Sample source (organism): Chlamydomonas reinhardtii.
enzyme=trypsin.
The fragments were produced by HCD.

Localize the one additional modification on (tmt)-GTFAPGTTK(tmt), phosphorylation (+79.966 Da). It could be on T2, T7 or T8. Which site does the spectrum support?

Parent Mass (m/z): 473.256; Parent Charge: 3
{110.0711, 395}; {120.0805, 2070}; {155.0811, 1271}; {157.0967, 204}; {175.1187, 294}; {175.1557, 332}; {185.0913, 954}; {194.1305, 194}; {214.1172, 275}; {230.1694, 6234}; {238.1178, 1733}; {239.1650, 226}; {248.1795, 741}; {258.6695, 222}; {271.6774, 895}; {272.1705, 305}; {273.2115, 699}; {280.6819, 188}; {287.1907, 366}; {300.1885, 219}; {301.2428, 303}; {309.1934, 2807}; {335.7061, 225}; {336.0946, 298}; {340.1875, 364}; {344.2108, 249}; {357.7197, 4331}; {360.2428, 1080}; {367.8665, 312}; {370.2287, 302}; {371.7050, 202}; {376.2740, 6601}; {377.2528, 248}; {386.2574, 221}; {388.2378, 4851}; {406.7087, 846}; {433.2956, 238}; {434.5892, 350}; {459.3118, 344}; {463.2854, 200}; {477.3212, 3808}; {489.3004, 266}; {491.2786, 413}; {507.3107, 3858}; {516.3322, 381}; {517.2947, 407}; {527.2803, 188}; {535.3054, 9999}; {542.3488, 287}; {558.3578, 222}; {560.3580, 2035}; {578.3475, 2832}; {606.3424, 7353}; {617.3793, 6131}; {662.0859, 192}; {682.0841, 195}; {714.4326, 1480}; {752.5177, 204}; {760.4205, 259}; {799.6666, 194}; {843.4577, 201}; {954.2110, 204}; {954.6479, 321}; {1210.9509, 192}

T7 is the site: (tmt)-GTFAPGT(ph)TK(tmt). Ion evidence (y_2^2 at 239.1650 and y_2 at 477.3212) fits T7, not T8. b_2 at 388.2378, b_3 at 535.3054 and b_4 at 606.3424: consistent with T7, not with T2.

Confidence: almost certain
Peak identities:
120.0805,imm(F)
155.0811,int. PG
230.1694,whole tag
239.1650,y_2^2
280.6819,y_3-H3PO4^2
287.1907,b_1
309.1934,y_4-H3PO4^2
336.0946,int. PGT(ph)
357.7197,y_5-H3PO4^2
360.2428,a_2
370.2287,b_2-H2O
376.2740,y_1
388.2378,b_2
406.7087,y_5^2
459.3118,y_2-H2O
477.3212,y_2
507.3107,a_3
517.2947,b_3-H2O
535.3054,b_3
560.3580,y_3-H3PO4
578.3475,a_4
606.3424,b_4
617.3793,y_4-H3PO4
714.4326,y_5-H3PO4
760.4205,b_6
843.4577,b_7-H3PO4